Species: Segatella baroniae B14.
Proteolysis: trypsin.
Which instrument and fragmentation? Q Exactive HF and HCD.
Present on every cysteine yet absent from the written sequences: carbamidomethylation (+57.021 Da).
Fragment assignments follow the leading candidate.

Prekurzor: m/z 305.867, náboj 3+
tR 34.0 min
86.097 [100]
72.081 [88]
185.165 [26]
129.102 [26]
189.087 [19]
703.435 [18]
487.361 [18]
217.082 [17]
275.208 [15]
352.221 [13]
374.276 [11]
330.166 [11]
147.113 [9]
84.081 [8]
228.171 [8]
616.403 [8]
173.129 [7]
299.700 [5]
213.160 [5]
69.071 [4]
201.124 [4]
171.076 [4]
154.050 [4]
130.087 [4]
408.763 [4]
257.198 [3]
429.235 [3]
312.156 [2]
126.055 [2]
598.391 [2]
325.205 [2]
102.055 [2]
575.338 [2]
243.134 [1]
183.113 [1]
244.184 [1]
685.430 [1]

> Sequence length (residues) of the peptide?
Residue count: 8.

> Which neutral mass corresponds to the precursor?
914.579 Da; that is (m/z − 1.00728) times 3.

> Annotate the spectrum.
{"y1 +K": 147.113, "y2 +K": 275.208, "y3 +V": 374.276, "y4 +I": 487.361, "y4^2": 244.184, "y5 +E": 616.403, "y6 +S": 703.435, "y6^2": 352.221, "y7^2 +I": 408.763, "b2 +VI": 213.160, "b4 +SE": 429.235, "y1-18": 129.102, "y1-17": 130.087, "y2-18": 257.198, "y5-18": 598.391, "y5-18^2": 299.700, "y6-18": 685.430, "a2": 185.165, "IS-28 internal": 173.129, "IS-18 internal": 183.113, "SE-28 internal": 189.087, "IS internal": 201.124, "SE internal": 217.082, "VK internal": 228.171, "EI internal": 243.134, "ISE-18 internal": 312.156, "ISE internal": 330.166, "imm V": 72.081, "imm K-17": 84.081, "imm L/I": 86.097, "imm E": 102.055}

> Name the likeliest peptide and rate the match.
VISEIVKK
Reliability: high, 99%